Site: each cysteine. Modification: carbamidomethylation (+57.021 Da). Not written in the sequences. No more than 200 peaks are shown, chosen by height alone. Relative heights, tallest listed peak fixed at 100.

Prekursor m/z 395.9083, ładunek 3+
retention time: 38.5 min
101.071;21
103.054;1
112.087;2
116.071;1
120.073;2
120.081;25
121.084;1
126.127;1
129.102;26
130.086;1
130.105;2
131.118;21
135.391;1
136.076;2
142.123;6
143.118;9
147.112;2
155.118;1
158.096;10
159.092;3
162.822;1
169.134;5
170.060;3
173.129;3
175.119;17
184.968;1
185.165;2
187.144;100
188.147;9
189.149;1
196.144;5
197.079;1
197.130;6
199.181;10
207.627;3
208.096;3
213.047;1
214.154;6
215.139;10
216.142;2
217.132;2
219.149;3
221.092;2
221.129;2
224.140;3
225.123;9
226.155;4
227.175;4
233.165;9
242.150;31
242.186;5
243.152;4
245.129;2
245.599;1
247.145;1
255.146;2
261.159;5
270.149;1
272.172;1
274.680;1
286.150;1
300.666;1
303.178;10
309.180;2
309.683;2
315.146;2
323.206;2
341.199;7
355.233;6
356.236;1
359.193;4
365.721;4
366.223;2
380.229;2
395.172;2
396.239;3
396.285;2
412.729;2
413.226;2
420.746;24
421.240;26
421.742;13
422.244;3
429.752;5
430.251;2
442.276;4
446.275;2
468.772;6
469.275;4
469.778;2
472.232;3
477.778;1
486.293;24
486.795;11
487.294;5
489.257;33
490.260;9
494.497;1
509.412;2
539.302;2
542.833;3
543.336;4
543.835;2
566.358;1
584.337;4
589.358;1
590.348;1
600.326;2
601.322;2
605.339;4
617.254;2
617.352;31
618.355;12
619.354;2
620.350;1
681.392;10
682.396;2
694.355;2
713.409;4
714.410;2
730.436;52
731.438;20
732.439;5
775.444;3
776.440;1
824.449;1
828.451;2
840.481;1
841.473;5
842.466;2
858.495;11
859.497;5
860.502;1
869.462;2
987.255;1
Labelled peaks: 175.12 = y1+ | 303.18 = y2+ | 489.26 = y3+ | 245.13 = y3++ | 617.35 = y4+ | 309.18 = y4++ | 730.44 = y5+ | 365.72 = y5++ | 858.50 = y6+ | 429.75 = y6++ | 486.29 = y7++ | 542.83 = y8++ | 215.14 = b2+ | 442.28 = b7++ | 286.15 = y2-NH3+ | 472.23 = y3-NH3+ | 600.33 = y4-NH3+ | 300.67 = y4-NH3++ | 713.41 = y5-NH3+ | 841.47 = y6-NH3+ | 421.24 = y6-NH3++ | 477.78 = y7-NH3++ | 197.13 = b2-H2O+ | 187.14 = a2+ | 199.18 = internal-LL-CO | 214.15 = internal-LQ-CO | 227.18 = internal-LL | 242.15 = internal-LQ | 242.19 = internal-LK | 315.15 = internal-WQ | 355.23 = internal-LLQ | 101.07 = imm(Q) | 112.09 = imm(R-NH3) | 159.09 = imm(W) | 188.15 = a2+ M+1 | 189.15 = a2+ M+2 | 216.14 = b2+ M+1 | 243.15 = internal-LQ M+1 | 356.24 = internal-LLQ M+1 | 366.22 = y5++ M+1 | 421.74 = y6-NH3++ M+1 | 422.24 = y6-NH3++ M+2 | 430.25 = y6++ M+1 | 486.80 = y7++ M+1 | 487.29 = y7++ M+2 | 490.26 = y3+ M+1 | 543.34 = y8++ M+1 | 543.84 = y8++ M+2 | 618.36 = y4+ M+1 | 619.35 = y4+ M+2 | 714.41 = y5-NH3+ M+1 | 731.44 = y5+ M+1 | 732.44 = y5+ M+2 | 859.50 = y6+ M+1 | 860.50 = y6+ M+2
ID: TLLQLKWQR
Est. probability: 0.99
Mods: none
Elemental formula: C55H92N16O13
Theoretical neutral mass: 1184.7030 Da
Matched intensity: 65%
Backbone bonds with an ion: 8 of 8
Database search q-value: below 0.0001
Source protein: DNA-directed RNA polymerase I subunit RPA1 (POLR1A, O95602)
Protein positions: 1194-1202
Species: Homo sapiens
Observed mass: 1184.703 Da
Residues whose order the peaks leave open: none

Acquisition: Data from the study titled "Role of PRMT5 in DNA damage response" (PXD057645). Taxon: Homo sapiens. The study examines PRMT5, a symmetric arginine dimethyltransferase, and its interacting nuclear and mitochondrial proteins in human cells, and evaluates arginine methylation of these partners. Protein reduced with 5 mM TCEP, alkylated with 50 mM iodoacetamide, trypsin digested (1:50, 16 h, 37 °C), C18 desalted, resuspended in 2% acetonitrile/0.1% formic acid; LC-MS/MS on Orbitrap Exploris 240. Sample details: treatment: untreated. For digestion, trypsin was used. Tandem mass spectra were obtained on Orbitrap Exploris 240 by means of HCD fragmentation.